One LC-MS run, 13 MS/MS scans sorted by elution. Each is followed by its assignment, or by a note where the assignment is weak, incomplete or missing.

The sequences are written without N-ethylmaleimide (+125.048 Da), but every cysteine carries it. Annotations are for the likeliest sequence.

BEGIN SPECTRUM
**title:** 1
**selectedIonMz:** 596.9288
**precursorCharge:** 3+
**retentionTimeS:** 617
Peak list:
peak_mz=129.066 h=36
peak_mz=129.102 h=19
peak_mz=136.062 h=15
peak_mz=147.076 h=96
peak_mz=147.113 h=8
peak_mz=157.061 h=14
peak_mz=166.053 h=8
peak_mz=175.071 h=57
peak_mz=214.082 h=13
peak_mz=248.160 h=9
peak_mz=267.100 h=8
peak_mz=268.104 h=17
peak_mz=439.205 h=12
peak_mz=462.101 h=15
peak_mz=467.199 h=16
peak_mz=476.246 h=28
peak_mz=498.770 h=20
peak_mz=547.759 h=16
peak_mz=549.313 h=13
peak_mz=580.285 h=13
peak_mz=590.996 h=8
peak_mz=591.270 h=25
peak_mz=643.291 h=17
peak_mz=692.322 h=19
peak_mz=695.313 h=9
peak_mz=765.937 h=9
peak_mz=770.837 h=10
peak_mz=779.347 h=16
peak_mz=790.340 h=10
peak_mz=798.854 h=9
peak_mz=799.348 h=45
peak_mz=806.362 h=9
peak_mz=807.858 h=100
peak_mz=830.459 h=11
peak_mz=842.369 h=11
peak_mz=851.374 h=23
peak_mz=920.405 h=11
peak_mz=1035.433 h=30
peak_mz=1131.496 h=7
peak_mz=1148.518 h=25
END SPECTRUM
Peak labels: 147.113 y1 | 248.160 y2 | 476.246 y4 | 591.270 y5 | 692.322 y6 | 806.362 y7 | 920.405 y8 | 1035.433 y9 | 1148.518 y10 | 643.291 y11++ | 779.347 y14++ | 807.858 y15++ | 851.374 y16++ | 175.071 b2 | 129.102 y1-H2O | 1131.496 y10-NH3 | 770.837 y14-NH3++ | 798.854 y15-H2O++ | 799.348 y15-NH3++ | 842.369 y16-H2O++ | 157.061 b2-H2O | 214.082 b3-H2O | 147.076 a2
Best match: SSGGNTHIDNNTDNNTK, 99%

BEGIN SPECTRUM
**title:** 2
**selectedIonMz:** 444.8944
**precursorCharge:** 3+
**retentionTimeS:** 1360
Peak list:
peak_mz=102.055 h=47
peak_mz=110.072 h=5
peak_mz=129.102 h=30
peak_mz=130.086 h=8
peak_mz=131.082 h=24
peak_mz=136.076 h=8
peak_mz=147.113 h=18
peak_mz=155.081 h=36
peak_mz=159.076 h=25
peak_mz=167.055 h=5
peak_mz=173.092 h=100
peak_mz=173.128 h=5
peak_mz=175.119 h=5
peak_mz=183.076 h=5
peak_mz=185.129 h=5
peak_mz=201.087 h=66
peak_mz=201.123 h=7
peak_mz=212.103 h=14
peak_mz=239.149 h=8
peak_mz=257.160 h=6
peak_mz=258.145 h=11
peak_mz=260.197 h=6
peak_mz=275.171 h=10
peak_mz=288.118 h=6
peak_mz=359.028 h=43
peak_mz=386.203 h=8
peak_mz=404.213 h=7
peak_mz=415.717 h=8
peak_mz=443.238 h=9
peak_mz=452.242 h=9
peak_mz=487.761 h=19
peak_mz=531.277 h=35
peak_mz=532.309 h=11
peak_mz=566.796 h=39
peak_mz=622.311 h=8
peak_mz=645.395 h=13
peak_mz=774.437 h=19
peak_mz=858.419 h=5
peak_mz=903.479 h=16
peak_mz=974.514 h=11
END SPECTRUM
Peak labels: 147.113 y1 | 275.171 y2 | 404.213 y3 | 532.309 y4 | 645.395 y5 | 774.437 y6 | 903.479 y7 | 452.242 y7++ | 974.514 y8 | 487.761 y8++ | 531.277 y9++ | 566.796 y10++ | 201.087 b2 | 129.102 y1-H2O | 130.086 y1-NH3 | 257.160 y2-H2O | 258.145 y2-NH3 | 386.203 y3-H2O | 443.238 y7-H2O++ | 622.311 y11-H2O++ | 183.076 b2-H2O | 173.092 a2 | 131.082 int(AS-CO) | 159.076 int(AS) | 288.118 int(EAS) | 102.055 immonium E
Best match: AEASAEELKEQK, 99%

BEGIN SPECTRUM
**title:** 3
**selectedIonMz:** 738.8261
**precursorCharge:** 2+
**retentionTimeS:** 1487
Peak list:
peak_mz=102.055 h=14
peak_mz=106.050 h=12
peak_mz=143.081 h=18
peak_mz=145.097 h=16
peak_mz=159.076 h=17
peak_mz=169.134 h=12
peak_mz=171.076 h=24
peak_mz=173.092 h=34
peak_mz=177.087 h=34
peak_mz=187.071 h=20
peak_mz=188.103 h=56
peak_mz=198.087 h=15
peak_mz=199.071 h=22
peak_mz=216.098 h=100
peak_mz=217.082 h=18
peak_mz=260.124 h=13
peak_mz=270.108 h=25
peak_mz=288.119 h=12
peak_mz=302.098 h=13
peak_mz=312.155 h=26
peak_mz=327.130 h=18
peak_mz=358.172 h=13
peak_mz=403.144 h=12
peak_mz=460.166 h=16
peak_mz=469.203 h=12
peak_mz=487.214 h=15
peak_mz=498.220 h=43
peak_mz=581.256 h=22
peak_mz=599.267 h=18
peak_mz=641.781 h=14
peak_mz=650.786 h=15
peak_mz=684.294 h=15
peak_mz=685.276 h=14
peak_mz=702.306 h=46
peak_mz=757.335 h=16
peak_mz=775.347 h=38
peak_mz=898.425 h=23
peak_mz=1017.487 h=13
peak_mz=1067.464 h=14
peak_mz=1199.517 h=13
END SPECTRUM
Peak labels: 106.050 y1 | 177.087 y2 | 775.347 y8 | 1017.487 y9 | 216.098 b2 | 460.166 b4 | 702.306 b5 | 898.425 b7 | 1199.517 b10 | 650.786 b11++ | 159.076 y2-H2O | 260.124 y3-H2O | 757.335 y8-H2O | 198.087 b2-H2O | 199.071 b2-NH3 | 327.130 b3-H2O | 684.294 b5-H2O | 685.276 b5-NH3 | 1067.464 b9-NH3 | 641.781 b11-H2O++ | 188.103 a2 | 145.097 int(TA-CO) | 173.092 int(TA) | 187.071 int(DA) | 217.082 int(DT) | 270.108 int(ADT-H2O) | 288.119 int(ADT) | 302.098 int(DAD) | 312.155 int(PVD) | 358.172 int(DK(gg)) | 403.144 int(DADT) | 469.203 int(EDK(gg)-H2O) | 487.214 int(EDK(gg)) | 498.220 int(PVDAD) | 599.267 int(PVDADT) | 102.055 immonium E
Best match: NTEDK(gg)PVDADTAS, 99%

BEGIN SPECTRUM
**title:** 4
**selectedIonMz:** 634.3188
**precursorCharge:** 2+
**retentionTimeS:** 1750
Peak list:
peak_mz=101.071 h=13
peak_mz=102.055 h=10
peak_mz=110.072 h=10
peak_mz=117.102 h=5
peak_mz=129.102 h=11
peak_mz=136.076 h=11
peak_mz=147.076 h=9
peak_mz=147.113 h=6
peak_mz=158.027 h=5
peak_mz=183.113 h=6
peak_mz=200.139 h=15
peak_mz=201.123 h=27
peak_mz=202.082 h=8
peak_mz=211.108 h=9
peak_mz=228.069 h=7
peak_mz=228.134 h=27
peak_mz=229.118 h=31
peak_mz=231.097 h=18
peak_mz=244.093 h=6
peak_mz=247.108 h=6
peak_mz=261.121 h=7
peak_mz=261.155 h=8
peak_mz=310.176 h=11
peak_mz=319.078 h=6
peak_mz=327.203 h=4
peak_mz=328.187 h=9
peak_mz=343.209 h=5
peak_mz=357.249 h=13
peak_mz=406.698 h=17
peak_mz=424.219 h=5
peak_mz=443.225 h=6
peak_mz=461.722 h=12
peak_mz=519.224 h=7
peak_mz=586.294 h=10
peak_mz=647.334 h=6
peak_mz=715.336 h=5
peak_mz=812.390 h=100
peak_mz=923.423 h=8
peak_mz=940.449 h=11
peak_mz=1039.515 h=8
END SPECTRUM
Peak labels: 343.209 y3 | 586.294 y6 | 715.336 y7 | 812.390 y8 | 406.698 y8++ | 940.449 y9 | 1039.515 y10 | 229.118 b2 | 328.187 b3 | 923.423 y9-NH3 | 461.722 y9-H2O++ | 211.108 b2-H2O | 310.176 b3-H2O | 102.055 a1 | 201.123 a2 | 200.139 int(VQ-CO) | 228.134 int(VQ) | 244.093 int(EGG) | 327.203 int(VVQ) | 101.071 immonium Q
Best match: EVVQPEGGEAPR, 99%

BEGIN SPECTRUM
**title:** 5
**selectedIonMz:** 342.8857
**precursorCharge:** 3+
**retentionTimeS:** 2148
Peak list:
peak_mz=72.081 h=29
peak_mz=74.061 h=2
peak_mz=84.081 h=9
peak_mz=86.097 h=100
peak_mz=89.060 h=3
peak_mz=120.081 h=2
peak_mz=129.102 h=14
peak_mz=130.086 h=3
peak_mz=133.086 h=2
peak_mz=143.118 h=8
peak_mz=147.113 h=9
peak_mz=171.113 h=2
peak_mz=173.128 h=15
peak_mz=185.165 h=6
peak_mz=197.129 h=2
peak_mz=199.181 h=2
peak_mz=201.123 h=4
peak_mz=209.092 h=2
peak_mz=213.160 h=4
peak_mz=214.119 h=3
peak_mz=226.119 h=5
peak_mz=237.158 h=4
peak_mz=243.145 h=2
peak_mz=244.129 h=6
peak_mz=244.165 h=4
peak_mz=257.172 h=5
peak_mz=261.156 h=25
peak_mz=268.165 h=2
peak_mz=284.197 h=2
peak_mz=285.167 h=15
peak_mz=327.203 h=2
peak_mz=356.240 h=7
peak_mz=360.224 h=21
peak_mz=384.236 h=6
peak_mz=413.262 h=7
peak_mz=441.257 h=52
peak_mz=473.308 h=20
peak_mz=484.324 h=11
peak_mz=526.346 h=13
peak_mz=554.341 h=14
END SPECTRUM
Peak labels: 147.113 y1 | 74.061 y1++ | 261.156 y2 | 360.224 y3 | 473.308 y4 | 237.158 y4++ | 285.167 b3 | 384.236 b4 | 441.257 b5 | 554.341 b6 | 129.102 y1-H2O | 130.086 y1-NH3 | 243.145 y2-H2O | 244.129 y2-NH3 | 257.172 a3 | 356.240 a4 | 413.262 a5 | 526.346 a6 | 143.118 int(AV-CO) | 171.113 int(AV) | 185.165 int(IV-CO) | 213.160 int(IV) | 214.119 int(VN) | 284.197 int(GII) | 327.203 int(IVN) | 72.081 immonium V | 84.081 immonium K-NH3 | 86.097 immonium L/I
Best match: RGAVGIIVNK, 99%

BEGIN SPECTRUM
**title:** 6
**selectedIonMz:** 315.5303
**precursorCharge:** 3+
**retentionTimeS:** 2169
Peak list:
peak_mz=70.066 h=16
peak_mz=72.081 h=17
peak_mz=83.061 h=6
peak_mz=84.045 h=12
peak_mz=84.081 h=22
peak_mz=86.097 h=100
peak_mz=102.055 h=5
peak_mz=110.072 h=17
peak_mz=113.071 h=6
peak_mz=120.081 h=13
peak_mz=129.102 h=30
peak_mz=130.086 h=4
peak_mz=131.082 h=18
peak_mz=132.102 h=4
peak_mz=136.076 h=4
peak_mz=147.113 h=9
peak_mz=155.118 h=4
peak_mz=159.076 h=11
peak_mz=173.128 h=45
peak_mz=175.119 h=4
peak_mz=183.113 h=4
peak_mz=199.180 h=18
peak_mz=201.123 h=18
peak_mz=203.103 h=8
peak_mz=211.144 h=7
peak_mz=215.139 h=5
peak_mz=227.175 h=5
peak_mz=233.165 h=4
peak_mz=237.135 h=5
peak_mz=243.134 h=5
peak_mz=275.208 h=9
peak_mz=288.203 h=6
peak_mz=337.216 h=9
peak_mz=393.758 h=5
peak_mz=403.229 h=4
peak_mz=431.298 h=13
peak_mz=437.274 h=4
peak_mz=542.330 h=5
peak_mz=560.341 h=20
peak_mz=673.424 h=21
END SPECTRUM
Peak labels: 147.113 y1 | 275.208 y2 | 431.298 y4 | 560.341 y5 | 673.424 y6 | 337.216 y6++ | 393.758 y7++ | 437.274 y8++ | 159.076 b2 | 129.102 y1-H2O | 130.086 y1-NH3 | 542.330 y5-H2O | 131.082 a2 | 173.128 int(SL-CO) | 183.113 int(SL-H2O) | 199.180 int(LL-CO) | 201.123 int(SL) | 215.139 int(LE-CO) | 227.175 int(LL) | 243.134 int(LE) | 72.081 immonium V | 84.045 immonium E-H2O | 84.081 immonium K-NH3 | 86.097 immonium L/I | 102.055 immonium E
Best match: ASLLEGVKK, 99%

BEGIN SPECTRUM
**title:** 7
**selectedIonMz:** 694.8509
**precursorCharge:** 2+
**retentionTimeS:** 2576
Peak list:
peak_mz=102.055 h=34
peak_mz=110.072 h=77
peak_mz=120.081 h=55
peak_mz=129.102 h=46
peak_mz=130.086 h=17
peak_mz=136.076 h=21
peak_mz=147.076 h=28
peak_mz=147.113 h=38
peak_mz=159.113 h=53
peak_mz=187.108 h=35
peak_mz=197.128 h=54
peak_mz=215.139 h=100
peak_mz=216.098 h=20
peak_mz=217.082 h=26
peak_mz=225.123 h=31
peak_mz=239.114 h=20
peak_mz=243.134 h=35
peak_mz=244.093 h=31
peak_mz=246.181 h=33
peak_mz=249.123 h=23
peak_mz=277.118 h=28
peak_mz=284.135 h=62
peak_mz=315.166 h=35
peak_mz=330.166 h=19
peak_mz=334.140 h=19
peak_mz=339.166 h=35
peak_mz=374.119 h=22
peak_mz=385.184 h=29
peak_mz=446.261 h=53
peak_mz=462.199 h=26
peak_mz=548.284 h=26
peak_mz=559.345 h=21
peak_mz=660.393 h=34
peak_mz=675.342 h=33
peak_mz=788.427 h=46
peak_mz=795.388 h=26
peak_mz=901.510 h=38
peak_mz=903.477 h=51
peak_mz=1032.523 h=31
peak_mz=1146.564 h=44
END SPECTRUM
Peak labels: 147.113 y1 | 246.181 y2 | 446.261 y4 | 559.345 y5 | 660.393 y6 | 903.477 y8 | 1032.523 y9 | 1146.564 y10 | 243.134 b2 | 129.102 y1-H2O | 130.086 y1-NH3 | 225.123 b2-H2O | 339.166 b3-H2O | 102.055 a1 | 215.139 a2
Best match: ELNEDQTIAEVK, 99%

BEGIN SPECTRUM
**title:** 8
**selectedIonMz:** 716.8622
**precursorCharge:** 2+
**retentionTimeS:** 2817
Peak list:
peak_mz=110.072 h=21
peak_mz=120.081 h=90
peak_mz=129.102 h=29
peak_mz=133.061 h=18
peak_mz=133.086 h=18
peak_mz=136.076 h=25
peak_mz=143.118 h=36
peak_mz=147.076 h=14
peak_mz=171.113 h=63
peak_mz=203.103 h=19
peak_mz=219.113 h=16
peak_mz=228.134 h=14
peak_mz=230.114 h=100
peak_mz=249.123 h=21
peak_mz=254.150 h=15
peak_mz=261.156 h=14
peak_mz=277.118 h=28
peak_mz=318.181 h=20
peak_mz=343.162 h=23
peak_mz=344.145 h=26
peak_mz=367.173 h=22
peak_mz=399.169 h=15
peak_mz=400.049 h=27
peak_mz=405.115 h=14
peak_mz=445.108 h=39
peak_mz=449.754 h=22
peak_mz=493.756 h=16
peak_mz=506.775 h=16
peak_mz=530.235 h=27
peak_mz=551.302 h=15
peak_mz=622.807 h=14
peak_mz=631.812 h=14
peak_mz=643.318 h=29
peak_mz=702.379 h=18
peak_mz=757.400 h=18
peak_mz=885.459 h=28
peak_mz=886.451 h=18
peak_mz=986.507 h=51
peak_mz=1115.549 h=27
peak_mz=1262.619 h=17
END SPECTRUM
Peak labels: 133.061 y1 | 230.114 y2 | 367.173 y3 | 530.235 y4 | 643.318 y5 | 885.459 y6 | 986.507 y7 | 493.756 y7++ | 1115.549 y8 | 1262.619 y9 | 631.812 y9++ | 171.113 b2 | 318.181 b3 | 622.807 y9-H2O++ | 143.118 a2 | 219.113 int(AF) | 249.123 int(FE-CO) | 277.118 int(FE) | 110.072 immonium H | 120.081 immonium F | 136.076 immonium Y
Best match: VAFETK(gg)IYHPN, 99%

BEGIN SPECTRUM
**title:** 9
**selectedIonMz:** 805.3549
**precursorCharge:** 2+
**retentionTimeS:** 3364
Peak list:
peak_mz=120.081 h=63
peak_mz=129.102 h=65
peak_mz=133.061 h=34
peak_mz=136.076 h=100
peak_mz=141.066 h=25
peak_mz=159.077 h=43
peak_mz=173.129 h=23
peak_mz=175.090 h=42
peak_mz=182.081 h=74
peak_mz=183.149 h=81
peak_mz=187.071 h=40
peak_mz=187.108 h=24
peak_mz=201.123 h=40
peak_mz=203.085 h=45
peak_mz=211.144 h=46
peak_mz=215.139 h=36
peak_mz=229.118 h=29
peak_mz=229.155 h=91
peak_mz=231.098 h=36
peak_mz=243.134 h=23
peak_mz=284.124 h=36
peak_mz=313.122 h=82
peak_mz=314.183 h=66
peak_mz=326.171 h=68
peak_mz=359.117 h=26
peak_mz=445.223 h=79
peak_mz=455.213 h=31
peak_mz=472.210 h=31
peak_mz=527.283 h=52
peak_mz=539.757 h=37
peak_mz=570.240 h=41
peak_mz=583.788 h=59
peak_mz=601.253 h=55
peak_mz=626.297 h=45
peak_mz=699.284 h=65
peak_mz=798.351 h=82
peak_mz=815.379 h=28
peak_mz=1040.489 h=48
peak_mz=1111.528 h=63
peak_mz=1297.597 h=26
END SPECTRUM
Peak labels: 182.081 y1 | 313.122 y2 | 626.297 y4 | 187.071 b2 | 284.124 b3 | 1297.597 b11 | 159.077 a2 | 326.171 int(PLD) | 445.223 int(K(gg)AM) | 455.213 int(EPLD) | 570.240 int(PLDED) | 699.284 int(PLDEDE) | 136.076 immonium Y
Best match: GEPLDEDEVK(gg)AMY, 70%

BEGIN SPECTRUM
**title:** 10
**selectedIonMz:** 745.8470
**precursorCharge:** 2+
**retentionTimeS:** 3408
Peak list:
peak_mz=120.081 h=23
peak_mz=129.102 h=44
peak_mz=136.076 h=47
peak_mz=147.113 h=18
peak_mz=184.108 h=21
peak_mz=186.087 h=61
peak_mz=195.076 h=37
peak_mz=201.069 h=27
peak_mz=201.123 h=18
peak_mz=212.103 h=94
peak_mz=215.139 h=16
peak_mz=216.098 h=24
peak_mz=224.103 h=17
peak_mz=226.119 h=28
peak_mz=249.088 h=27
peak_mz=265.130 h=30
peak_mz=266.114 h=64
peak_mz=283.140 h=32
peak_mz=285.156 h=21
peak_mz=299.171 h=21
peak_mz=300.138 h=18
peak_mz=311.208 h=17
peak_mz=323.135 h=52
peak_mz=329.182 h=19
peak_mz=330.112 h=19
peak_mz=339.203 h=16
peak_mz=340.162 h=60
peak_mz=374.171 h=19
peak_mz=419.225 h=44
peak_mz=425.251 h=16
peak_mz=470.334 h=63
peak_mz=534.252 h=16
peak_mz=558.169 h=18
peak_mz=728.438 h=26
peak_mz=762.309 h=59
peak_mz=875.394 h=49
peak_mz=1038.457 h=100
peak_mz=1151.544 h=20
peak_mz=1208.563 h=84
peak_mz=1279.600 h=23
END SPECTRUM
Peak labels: 147.113 y1 | 419.225 y4 | 534.252 y5 | 762.309 y6 | 875.394 y7 | 1038.457 y8 | 1151.544 y9 | 1208.563 y10 | 1279.600 y11 | 212.103 b2 | 283.140 b3 | 340.162 b4 | 129.102 y1-H2O | 195.076 b2-NH3 | 265.130 b3-H2O | 266.114 b3-NH3 | 323.135 b4-NH3 | 184.108 a2 | 216.098 int(SQ) | 226.119 int(PAG) | 339.203 int(PAGI) | 136.076 immonium Y
Best match: NPAGIYICDGSQK, 90%

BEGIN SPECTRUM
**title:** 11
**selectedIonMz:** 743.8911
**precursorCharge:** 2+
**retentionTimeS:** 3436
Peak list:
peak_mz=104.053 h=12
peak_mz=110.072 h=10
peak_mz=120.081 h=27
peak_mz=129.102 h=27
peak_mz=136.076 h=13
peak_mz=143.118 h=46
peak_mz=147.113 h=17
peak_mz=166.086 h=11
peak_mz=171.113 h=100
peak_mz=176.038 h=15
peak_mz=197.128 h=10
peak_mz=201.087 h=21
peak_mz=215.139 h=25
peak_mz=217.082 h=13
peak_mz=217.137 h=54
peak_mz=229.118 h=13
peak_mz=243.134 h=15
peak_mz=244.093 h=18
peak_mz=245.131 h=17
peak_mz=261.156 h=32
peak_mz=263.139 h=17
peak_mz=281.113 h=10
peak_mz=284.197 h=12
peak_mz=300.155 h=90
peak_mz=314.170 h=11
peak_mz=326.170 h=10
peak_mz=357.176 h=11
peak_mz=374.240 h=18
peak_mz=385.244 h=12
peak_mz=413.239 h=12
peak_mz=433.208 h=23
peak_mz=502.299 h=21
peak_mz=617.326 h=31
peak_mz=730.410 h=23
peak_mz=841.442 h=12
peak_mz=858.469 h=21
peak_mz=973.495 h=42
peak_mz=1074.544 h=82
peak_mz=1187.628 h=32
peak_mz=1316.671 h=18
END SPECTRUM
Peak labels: 147.113 y1 | 261.156 y2 | 374.240 y3 | 502.299 y4 | 617.326 y5 | 730.410 y6 | 858.469 y7 | 973.495 y8 | 1074.544 y9 | 1187.628 y10 | 1316.671 y11 | 171.113 b2 | 300.155 b3 | 413.239 b4 | 129.102 y1-H2O | 841.442 y7-NH3 | 143.118 a2 | 385.244 a4 | 197.128 int(LT-H2O) | 201.087 int(AE) | 215.139 int(LT) | 217.082 int(TD) | 229.118 int(LD) | 243.134 int(EL) | 244.093 int(DQ) | 314.170 int(AEL) | 357.176 int(DQL)
Best match: VAELTDQLDQLNK, 99%

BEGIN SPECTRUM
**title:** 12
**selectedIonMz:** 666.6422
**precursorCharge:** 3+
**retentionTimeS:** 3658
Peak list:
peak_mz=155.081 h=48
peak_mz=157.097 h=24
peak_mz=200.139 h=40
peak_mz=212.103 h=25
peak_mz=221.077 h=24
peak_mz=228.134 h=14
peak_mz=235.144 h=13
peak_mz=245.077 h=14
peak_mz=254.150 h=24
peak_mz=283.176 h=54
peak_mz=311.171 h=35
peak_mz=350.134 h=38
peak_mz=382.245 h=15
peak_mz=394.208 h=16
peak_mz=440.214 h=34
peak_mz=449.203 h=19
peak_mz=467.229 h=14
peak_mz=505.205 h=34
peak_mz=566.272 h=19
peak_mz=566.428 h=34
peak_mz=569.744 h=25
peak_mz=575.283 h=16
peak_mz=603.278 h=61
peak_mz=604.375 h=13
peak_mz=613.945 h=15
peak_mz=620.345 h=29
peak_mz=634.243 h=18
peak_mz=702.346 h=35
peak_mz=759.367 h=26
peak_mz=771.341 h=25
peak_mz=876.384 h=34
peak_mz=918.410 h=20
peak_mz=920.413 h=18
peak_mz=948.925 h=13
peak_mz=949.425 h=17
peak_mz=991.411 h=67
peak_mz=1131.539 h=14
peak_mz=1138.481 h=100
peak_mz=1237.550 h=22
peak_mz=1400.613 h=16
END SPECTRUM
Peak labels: 221.077 y2 | 505.205 y4 | 634.243 y5 | 876.384 y6 | 991.411 y7 | 1138.481 y8 | 569.744 y8++ | 1237.550 y9 | 1400.613 y10 | 920.413 y15++ | 613.945 y15+++ | 948.925 y16++ | 157.097 b2 | 254.150 b3 | 311.171 b4 | 759.367 b8 | 350.134 y3-H2O | 283.176 a4 | 155.081 int(GP) | 212.103 int(GPG) | 440.214 int(PGVGE) | 449.203 int(VGEY) | 603.278 int(PGVGEY) | 949.425 y16++ isotope
Best match: VGPGVGEYVFDK(gg)EHFSD at M+2, 99%

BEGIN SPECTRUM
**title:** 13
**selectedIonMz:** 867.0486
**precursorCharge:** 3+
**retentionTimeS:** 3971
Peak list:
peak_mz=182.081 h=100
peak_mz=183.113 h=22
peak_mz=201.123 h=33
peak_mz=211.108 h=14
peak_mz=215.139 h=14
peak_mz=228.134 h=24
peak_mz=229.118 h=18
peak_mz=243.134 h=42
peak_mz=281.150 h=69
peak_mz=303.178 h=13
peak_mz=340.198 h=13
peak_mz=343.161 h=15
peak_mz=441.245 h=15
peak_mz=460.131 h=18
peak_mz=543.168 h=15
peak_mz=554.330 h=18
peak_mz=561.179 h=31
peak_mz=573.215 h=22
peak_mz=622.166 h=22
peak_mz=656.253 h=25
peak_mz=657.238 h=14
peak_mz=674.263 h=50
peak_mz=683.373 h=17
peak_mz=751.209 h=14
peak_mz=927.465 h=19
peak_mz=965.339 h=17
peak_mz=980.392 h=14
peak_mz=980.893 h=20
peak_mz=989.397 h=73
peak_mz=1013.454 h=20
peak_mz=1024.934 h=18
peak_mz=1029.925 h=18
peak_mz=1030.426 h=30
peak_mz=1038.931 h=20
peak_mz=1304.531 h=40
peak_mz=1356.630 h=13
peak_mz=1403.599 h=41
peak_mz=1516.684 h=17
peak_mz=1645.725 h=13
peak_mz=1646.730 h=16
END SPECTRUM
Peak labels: 182.081 y1 | 281.150 y2 | 228.134 b2 | 343.161 b3 | 573.215 b5 | 674.263 b6 | 1013.454 b8 | 1356.630 b11 | 989.397 b16++ | 1038.931 b17++ | 211.108 b2-NH3 | 656.253 b6-H2O | 657.238 b6-NH3 | 980.392 b16-H2O++ | 980.893 b16-NH3++ | 1029.925 b17-H2O++ | 1030.426 b17-NH3++ | 201.123 int(EV-CO) | 215.139 int(TL) | 229.118 int(EV) | 243.134 int(LE) | 340.198 int(PK(gg)) | 441.245 int(TPK(gg)) | 460.131 int(NDDD) | 554.330 int(PK(gg)TL) | 683.373 int(PK(gg)TLE)
Best match: INDDDTPK(gg)TLEM(ox)EDDDVIEVY, 99%

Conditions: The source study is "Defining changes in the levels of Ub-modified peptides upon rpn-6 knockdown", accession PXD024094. The analysed material came from Caenorhabditis elegans. Experimental condition: material: whole worms; genotype: wild type; time: day 5 of adulthood; extract: diGly (K-ε-GG) peptide enrichment; treatment: vector RNAi (control). Protease used: trypsin. Mass spectrometer Q Exactive HF, fragmentation HCD.